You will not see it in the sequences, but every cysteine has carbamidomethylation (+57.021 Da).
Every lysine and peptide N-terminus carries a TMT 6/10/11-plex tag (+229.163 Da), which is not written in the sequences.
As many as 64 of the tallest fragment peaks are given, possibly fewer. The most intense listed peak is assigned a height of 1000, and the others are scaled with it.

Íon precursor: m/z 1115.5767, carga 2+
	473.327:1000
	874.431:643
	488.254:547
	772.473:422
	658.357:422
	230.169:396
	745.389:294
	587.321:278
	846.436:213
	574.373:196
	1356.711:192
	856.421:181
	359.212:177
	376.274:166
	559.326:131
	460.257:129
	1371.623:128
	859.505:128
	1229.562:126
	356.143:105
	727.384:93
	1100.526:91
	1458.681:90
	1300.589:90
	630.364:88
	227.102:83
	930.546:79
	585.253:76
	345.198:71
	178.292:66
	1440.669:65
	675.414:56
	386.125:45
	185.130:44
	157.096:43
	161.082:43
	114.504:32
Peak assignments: y1 +K (376.274); y2 +P (473.327); y3 +T (574.373); y4 +T (675.414); y5 +P (772.473); y6 +S (859.505); y7 +A (930.546); y11 (1356.711); b1 +E (359.212); b2 +E (488.254); b3 +V (587.321); b4 +A (658.357); b5 +S (745.389); b6 +E (874.431); b8 +PE (1100.526); b9 +E (1229.562); b10 +A (1300.589); b12 +AS (1458.681); b5-H2O (727.384); b6-H2O (856.421); b12-H2O (1440.669); a2 (460.257); a3 (559.326); a4 (630.364); a6 (846.436); EP internal (227.102); EPE internal (356.143); intact tag (230.169)
Proposed peptide: EEVASEPEEAASPTTPK (confident)
PTMs: only the fixed ones | Share of listed intensity explained: 92% | Bonds covered: 15 of 16 | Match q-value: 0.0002 | Protein: Nucleolar protein 56 (Nop56, Q9D6Z1) | Measured neutral mass: 2229.139 Da

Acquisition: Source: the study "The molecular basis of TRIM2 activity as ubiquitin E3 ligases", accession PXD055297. Species listed for the study: Homo sapiens and Mus musculus. The sample: method: TMT isobaric labelling, high pH reversed-phase fractionation, nanoLC-MS/MS DDA; fraction: fraction 3. Proteolysis: trypsin. Which fragmentation method? HCD.